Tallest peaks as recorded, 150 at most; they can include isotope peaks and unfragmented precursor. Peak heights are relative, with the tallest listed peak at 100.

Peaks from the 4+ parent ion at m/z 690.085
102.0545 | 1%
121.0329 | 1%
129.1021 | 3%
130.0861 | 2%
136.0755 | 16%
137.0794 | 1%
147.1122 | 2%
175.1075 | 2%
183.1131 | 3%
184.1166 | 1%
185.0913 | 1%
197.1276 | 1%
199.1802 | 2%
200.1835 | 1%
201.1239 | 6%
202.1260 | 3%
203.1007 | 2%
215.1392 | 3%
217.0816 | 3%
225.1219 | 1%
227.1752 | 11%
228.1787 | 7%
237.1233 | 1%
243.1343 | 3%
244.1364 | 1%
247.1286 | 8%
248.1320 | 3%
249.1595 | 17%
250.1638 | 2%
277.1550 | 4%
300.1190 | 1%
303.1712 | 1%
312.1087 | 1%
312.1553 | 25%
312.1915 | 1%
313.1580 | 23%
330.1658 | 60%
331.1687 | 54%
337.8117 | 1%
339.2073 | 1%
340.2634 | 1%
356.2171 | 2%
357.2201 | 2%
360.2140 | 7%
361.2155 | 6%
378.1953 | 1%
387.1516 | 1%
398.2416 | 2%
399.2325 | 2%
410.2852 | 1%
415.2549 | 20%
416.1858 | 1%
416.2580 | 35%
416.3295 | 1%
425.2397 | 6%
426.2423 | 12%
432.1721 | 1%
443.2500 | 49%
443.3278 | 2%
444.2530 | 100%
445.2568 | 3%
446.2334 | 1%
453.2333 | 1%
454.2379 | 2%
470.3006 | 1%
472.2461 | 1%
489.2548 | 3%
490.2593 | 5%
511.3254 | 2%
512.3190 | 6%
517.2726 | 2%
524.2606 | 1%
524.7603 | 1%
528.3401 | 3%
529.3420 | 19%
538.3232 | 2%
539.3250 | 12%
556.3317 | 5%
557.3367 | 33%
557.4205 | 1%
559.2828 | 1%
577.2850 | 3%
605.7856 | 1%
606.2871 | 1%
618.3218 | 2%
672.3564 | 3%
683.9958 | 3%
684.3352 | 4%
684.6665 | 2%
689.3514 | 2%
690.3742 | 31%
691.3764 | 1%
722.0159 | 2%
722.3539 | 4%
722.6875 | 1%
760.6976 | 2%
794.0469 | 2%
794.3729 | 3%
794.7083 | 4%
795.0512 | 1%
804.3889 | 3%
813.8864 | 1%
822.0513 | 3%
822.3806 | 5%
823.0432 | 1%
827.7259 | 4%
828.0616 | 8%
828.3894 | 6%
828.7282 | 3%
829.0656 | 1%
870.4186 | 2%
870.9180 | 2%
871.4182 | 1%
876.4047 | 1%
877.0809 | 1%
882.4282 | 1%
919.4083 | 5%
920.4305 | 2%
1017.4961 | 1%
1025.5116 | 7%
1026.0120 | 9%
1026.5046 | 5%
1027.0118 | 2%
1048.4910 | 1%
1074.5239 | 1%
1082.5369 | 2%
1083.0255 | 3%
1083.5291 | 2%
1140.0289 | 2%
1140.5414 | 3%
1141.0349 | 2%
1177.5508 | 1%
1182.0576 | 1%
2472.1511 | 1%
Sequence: LYTTDNPNVLRMEYKDDATAGNGAK, probability 90%
Calculated monoisotopic mass: 2756.3076 Da; Bond coverage: 15 of 24; Protein match: Phosphoribosylaminoimidazole-succinocarboxamide synthase (purC, B2UP00); Organism: Akkermansia muciniphila; Residues the ladder does not order: L1-Y2, P7-N8, R11-E13, K15-D16, D17-A18, G21-A24
Annotation:
y1 147.1122
y5 446.2334
y6 517.2726
y7 618.3218
y9 804.3889
y11^2 524.2606
y12^2 605.7856
y15^2 813.8864
y16^2 870.4186
y19^2 1025.5116
y19^3 683.9958
y20^2 1082.5369
y20^3 722.0159
y21^2 1140.0289
y22^3 794.0469
y23^3 827.7259
b2 277.1550
b3 378.1953
b8 919.4083
y1-H2O 129.1021
y1-NH3 130.0861
y2-NH3 201.1239
y22-NH3^2 1182.0576
a2 249.1595
imm. E 102.0545
imm. Y 136.0755
imm. Y 13C 137.0794
a2 13C 250.1638
y11^2 13C 524.7603
y12^2 13C 606.2871
y19^3 13C 684.3352
y19^3 13C2 684.6665
y23^3 13C 828.0616
y23^3 13C2 828.3894
y23^3 13C3 828.7282
y16^2 13C 870.9180
y16^2 13C2 871.4182
y19^2 13C 1026.0120
y19^2 13C2 1026.5046
y19^2 13C3 1027.0118

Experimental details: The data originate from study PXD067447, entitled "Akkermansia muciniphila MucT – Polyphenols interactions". The sample material stems from Akkermansia muciniphila ATCC BAA-835. Peptides were produced with trypsin as the protease. MS/MS on Orbitrap Exploris 480, fragmentation by HCD.